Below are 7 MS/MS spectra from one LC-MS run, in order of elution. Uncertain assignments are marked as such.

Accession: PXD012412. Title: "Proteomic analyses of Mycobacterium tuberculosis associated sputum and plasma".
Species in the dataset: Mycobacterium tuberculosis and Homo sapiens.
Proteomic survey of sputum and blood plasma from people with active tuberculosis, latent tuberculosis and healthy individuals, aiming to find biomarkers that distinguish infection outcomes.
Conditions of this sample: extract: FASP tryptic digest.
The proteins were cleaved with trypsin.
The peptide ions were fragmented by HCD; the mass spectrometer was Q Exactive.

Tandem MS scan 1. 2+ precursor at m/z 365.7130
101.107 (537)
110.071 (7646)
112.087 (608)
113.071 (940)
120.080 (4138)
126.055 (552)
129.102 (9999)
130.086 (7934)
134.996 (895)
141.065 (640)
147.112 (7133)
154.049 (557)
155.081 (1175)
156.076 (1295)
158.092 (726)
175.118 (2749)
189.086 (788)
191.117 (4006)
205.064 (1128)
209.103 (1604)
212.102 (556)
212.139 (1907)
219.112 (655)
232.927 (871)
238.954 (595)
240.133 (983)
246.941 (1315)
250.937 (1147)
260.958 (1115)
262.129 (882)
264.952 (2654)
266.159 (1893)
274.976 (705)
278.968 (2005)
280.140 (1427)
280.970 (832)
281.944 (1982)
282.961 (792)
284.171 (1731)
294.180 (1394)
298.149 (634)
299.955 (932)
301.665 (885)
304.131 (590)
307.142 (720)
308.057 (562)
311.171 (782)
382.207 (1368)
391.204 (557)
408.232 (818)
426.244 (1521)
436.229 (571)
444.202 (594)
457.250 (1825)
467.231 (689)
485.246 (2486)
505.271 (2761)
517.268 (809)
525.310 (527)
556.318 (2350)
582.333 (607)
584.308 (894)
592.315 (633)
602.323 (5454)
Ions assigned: no assignments
Match: no confident match

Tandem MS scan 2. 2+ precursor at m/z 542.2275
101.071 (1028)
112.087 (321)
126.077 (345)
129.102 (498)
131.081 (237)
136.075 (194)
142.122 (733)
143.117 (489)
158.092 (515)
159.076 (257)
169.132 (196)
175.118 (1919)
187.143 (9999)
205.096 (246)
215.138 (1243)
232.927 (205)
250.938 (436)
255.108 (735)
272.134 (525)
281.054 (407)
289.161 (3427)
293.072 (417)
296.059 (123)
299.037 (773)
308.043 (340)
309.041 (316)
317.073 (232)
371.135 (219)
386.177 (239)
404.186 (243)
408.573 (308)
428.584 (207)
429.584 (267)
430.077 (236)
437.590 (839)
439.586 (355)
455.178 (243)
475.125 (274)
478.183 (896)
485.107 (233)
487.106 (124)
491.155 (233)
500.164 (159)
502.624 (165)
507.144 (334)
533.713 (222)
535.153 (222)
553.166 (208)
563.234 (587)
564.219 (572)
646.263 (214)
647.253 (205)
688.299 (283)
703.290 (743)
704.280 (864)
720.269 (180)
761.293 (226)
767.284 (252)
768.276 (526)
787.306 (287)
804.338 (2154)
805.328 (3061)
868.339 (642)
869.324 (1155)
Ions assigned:
y1 +R 175.118
y2 +N 289.161
y3 +N(+0.98) 404.186
y4 +C(+57.02) 564.219
y6 +GM(+15.99) 768.276
y7 +T 869.324
b2 +TI 215.138
y1-NH3 158.092
y2-NH3 272.134
y3-H2O 386.177
y5-CH4SO 647.253
y6-CH4SO 704.280
y7-CH4SO 805.328
a2 187.143
precursor-NH3^2 533.713
TG-CO internal 131.081
TG internal 159.076
imm(R-NH3) 112.087
Match: TITGM(+15.99)C(+57.02)N(+0.98)NR
Conf.: 0.98
Also possible: none
Modifications: oxidation on M5, carbamidomethylation on C6 and deamidation on N7
Precursor error: -7.4 ppm
Intensity explained: 58%

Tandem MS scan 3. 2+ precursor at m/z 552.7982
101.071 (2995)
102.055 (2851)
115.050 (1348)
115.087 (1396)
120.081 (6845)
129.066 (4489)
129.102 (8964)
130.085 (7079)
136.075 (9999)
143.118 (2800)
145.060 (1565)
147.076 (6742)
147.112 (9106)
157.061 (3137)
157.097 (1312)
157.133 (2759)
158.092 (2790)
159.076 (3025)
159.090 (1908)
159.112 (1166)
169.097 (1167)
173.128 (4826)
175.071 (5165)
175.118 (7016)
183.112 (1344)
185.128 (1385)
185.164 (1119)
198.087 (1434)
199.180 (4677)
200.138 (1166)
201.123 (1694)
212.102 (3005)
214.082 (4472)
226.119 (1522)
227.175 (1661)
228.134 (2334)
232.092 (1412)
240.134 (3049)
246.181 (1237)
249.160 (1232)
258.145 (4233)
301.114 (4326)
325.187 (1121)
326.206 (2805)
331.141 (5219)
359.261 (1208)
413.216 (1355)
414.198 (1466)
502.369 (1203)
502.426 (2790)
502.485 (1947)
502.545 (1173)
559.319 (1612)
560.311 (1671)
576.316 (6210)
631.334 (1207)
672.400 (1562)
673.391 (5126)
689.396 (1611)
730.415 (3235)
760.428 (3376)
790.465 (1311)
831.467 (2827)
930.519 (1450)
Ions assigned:
y1 +K 147.112
y5 560.311
y6 +L 673.391
y9 +GSL 930.519
b2 +SS 175.071
b3 +G 232.092
y1-H2O 129.102
y1-NH3 130.085
b2-H2O 157.061
b3-H2O 214.082
b4-H2O 301.114
b5-H2O 414.198
a2 147.076
GSL-H2O internal 240.134
GSL internal 258.145
Match: SSGSLLNN(+0.98)AIK
Conf.: 0.50
Also possible: SSGSLLN(+0.98)NAIK (0.40)
The peaks do not settle the modification site.

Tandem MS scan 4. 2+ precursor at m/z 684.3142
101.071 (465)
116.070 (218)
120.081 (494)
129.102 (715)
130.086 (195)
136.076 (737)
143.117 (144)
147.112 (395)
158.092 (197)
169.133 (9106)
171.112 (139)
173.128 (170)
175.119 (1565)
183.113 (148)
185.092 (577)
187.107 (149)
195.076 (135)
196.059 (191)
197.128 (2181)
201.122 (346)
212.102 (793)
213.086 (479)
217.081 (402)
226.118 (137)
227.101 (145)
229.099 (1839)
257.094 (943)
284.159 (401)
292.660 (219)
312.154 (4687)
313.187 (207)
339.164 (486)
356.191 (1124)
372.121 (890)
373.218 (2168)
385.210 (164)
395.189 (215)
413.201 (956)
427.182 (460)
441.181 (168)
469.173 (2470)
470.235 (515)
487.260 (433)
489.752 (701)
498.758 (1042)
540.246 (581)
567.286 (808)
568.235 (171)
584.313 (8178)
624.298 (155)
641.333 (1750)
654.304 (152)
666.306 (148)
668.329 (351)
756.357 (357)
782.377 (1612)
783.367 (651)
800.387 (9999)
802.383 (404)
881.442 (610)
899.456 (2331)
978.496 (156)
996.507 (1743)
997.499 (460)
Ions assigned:
y1 +R 175.119
y3 +PT 373.218
y4 +N 487.260
y5 +P 584.313
y7 +DT 800.387
y8 +V 899.456
y9 +P 996.507
y9^2 498.758
b2 +C(+39.99)L 257.094
b3 +D 372.121
b4 +P 469.173
y1-NH3 158.092
y3-NH3 356.191
y4-NH3 470.235
y5-NH3 567.286
y6-NH3 668.329
y7-H2O 782.377
y7-NH3 783.367
y8-H2O 881.442
y9-H2O 978.496
y9-H2O^2 489.752
a2 229.099
a4 441.181
PV-CO internal 169.133
DP-CO internal 185.092
PV internal 197.128
PN internal 212.102
DP internal 213.086
DT internal 217.081
DPV internal 312.154
PVDT internal 413.201
DPVD internal 427.182
PVDTPN internal 624.298
Match: C(+39.99)LDPVDTPNPTR
Conf.: 0.75
Also possible: none

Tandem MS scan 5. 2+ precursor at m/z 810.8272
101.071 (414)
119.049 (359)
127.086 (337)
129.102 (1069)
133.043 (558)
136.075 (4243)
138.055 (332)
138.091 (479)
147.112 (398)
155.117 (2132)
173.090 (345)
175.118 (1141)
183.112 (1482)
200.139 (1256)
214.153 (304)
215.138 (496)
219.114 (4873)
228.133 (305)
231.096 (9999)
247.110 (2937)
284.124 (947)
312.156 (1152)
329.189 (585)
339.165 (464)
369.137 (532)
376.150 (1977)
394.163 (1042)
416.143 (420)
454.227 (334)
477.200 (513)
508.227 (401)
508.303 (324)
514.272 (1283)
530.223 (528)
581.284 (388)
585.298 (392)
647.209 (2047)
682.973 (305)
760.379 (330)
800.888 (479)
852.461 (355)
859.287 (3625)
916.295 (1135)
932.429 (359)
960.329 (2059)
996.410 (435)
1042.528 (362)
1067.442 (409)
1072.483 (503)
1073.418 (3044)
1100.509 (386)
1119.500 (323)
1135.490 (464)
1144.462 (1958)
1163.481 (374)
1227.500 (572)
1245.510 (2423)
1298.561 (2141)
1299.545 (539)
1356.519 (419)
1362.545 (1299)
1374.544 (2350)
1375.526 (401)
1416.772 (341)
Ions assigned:
y2 +PD 231.096
y3 +Y 394.163
y7 859.287
y8 +T 960.329
y9 +L 1073.418
y10 +A 1144.462
y11 +T 1245.510
y12 +E 1374.544
b2 +M(+15.99)V 247.110
b3 +E 376.150
b4 +T 477.200
b11 1227.500
y12-H2O 1356.519
b2-CH4SO 183.112
b3-CH4SO 312.156
b5-H2O 530.223
b9-CH4SO 932.429
a2 219.114
TA internal 173.090
LT internal 215.138
imm(C(cam)) 133.043
imm(Y) 136.075
Match: M(+15.99)VETALTPDAC(+57.02)YPD, carrying a sodium ion in place of a proton (+21.982 Da) at an undetermined site
Conf.: 0.90
Also possible: none

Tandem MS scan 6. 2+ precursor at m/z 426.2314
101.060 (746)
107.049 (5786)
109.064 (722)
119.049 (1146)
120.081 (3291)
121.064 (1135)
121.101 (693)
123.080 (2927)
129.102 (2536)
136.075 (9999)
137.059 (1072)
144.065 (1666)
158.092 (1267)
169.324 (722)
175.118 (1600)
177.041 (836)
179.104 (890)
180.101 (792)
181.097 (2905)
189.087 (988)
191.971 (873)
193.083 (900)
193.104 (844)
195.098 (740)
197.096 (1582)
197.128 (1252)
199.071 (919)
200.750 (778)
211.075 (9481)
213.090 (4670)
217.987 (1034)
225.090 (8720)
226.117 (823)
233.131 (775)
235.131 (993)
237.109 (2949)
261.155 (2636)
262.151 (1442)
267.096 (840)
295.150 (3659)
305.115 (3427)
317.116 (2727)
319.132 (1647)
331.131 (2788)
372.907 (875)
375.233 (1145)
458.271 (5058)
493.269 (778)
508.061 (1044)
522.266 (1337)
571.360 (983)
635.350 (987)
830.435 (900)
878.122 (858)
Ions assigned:
y1 +R 175.118
y2 +S 262.151
y3 +L 375.233
y1-NH3 158.092
Match: SKSSSLSR
Conf.: 0.50
Also possible: none

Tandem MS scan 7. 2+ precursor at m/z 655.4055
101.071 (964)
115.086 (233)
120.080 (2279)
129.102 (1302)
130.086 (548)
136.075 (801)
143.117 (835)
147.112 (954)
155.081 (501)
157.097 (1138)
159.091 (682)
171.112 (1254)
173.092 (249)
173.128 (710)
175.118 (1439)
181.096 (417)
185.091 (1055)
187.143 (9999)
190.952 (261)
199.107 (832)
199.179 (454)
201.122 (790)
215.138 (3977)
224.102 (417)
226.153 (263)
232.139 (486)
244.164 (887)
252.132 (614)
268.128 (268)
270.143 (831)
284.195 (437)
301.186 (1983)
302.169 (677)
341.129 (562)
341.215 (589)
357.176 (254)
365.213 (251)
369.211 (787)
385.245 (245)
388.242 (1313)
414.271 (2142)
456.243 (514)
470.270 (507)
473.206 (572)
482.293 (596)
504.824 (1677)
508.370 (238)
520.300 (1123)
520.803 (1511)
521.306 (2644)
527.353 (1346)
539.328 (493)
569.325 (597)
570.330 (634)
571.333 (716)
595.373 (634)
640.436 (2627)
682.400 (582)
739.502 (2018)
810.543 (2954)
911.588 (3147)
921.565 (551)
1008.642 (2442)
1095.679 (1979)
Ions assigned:
y1 +K 147.112
y2 +P 244.164
y3 +G 301.186
y4 +L 414.271
y5 +I 527.353
y6 +L 640.436
y7 +V 739.502
y8 +A 810.543
y9 +T 911.588
y10 +P 1008.642
y10^2 504.824
y11 +S 1095.679
b2 +TL 215.138
b3 +S 302.169
y1-H2O 129.102
y1-NH3 130.086
y2-H2O 226.153
a2 187.143
AV-CO internal 143.117
GP internal 155.081
SP-CO internal 157.097
AV internal 171.112
TA internal 173.092
LS-CO internal 173.128
PT-H2O internal 181.096
SP internal 185.091
PT internal 199.107
LS internal 201.122
PTA-H2O internal 252.132
PTA internal 270.143
AVL internal 284.195
SPTA internal 357.176
PTAV internal 369.211
TAVL internal 385.245
PTAVL internal 482.293
Match: TLSPTAVLILGPK
Conf.: 0.99
Also possible: none
Modifications: none
Precursor error: -4.0 ppm
Intensity explained: 70%